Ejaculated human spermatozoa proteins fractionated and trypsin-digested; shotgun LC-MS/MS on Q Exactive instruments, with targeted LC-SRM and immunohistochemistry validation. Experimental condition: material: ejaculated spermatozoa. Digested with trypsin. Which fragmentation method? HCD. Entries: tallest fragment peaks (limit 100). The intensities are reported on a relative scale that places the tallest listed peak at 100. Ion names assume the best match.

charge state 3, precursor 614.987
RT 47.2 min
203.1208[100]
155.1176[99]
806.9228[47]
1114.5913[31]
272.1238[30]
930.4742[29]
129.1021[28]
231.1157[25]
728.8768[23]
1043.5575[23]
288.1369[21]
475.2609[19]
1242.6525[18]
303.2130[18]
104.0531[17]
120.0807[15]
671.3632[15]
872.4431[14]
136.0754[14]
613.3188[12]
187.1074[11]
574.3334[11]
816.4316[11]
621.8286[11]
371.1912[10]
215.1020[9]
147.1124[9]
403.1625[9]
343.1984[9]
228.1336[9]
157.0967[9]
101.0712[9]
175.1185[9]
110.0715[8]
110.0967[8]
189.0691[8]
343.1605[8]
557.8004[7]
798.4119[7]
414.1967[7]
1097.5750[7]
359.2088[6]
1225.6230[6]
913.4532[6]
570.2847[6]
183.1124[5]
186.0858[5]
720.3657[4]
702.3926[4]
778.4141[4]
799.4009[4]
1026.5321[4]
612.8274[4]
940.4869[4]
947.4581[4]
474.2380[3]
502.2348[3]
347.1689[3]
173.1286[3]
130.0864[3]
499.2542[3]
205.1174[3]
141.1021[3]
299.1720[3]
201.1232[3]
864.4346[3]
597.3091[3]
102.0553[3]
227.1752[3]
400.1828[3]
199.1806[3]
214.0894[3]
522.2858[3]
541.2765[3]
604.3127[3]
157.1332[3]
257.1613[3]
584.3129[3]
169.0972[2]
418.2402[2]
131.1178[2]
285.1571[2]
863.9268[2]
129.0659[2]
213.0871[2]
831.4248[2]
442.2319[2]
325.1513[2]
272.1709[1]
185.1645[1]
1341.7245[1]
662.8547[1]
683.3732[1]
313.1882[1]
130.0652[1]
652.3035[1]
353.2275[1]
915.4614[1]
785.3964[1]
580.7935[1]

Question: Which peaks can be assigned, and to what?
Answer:
147.1124 y1
303.2130 y2
418.2402 y3
475.2609 y4
574.3334 y5
702.3926 y6
816.4316 y7
930.4742 y8
1043.5575 y9
522.2858 y9^2+
1114.5913 y10
557.8004 y10^2+
1242.6525 y11
621.8286 y11^2+
1341.7245 y12
671.3632 y12^2+
728.8768 y13^2+
778.4141 y14^2+
806.9228 y15^2+
872.4431 y16^2+
231.1157 b2
288.1369 b3
502.2348 b5
129.1021 y1-H2O
130.0864 y1-NH3
799.4009 y7-NH3
913.4532 y8-NH3
1026.5321 y9-NH3
1097.5750 y10-NH3
1225.6230 y11-NH3
612.8274 y11-H2O^2+
613.3188 y11-NH3^2+
662.8547 y12-NH3^2+
720.3657 y13-NH3^2+
863.9268 y16-NH3^2+
203.1208 a2
474.2380 a5
157.0967 int. GV
187.1074 int. VD-CO
189.0691 int. MG
215.1020 int. VD
228.1336 int. VQ
272.1238 int. GVD
285.1571 int. QVG
299.1720 int. VQA
313.1882 int. QAL
343.1605 int. DVQ
371.1912 int. GVDV
400.1828 int. QVGD
403.1625 int. MGVD
414.1967 int. DVQA
442.2319 int. VDVQ
101.0712 imm. Q
104.0531 imm. M
864.4346 y16-NH3^2+ iso1

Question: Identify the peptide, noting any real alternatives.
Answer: VMGVDVQALNNQVGDRK
Match confidence: secure

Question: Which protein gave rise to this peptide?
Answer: RIB43A-like with coiled-coils protein 1 (RIBC1, Q8N443), residues 37 to 53.